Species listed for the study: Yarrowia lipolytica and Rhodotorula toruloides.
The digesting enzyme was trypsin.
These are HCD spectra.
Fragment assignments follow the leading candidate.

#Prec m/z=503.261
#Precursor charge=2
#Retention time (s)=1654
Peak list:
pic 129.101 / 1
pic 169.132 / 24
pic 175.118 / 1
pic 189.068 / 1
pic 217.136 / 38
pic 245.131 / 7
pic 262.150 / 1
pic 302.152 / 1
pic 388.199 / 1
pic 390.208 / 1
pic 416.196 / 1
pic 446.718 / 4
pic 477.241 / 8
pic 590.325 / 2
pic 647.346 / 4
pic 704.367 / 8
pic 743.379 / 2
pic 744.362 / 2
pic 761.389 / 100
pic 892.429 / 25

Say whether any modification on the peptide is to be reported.
Nope.

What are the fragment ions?
y1 175.12 | y2 262.15 | y3 390.21 | y4 477.24 | y5 590.33 | y6 647.35 | y7 704.37 | y8 761.39 | y9 892.43 | y9(2+) 446.72 | b2 245.13 | b3 302.15 | b5 416.20 | b8 744.36 | y8-H2O 743.38 | a2 217.14 | a5 388.20 | int MG 189.07

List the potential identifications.
#1 IMGGGLSQSR (confidence 99%)

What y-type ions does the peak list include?
y1, y2, y3, y4, y5, y6, y7, y8 and y9.

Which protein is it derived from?
BY PROTMAP: gi|472587108|gb|EMS24607.1| T-complex protein 1 subunit theta [Rhodosporidium toruloides NP11] gi|647394706|emb|CDR35939.1| RHTO0S01e10594g1_1 [Rhodosporidium toruloides] (FGENESH: predicted gene_2.419, A0A0K3C6U1, Rhodotorula toruloides), residues 216 to 225; it is shared, with other genes numbering 3.

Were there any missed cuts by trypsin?
No site was missed.